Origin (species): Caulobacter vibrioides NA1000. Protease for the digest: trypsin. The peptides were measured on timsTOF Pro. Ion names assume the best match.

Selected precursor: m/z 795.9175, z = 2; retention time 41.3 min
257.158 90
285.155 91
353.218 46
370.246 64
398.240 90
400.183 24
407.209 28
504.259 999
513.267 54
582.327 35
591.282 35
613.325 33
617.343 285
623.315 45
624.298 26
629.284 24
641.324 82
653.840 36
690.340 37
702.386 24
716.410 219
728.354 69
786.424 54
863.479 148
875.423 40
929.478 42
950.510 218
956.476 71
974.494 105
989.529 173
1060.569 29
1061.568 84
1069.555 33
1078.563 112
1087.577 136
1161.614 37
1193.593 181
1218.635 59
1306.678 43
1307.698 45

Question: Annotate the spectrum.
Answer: a4 (257.158), b4 (285.155), a5 (370.246), b5 (398.240), y3 (407.209), y4 (504.259), b6 (513.267), a7 (613.325), y5 (617.343), b7-H2O (623.315), b7-NH3 (624.298), b7 (641.324), y11 2+ (653.840), y6 (716.410), b8 (728.354), y7 (863.479), b9 (875.423), y8 (950.510), b10-H2O (956.476), b10 (974.494), b11-H2O (1069.555), y9 (1078.563), b11 (1087.577), y10 (1193.593), y11 (1306.678)

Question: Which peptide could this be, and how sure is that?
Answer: GGAVLDQSFVIPTMR
Certainty: confident
Close rivals: -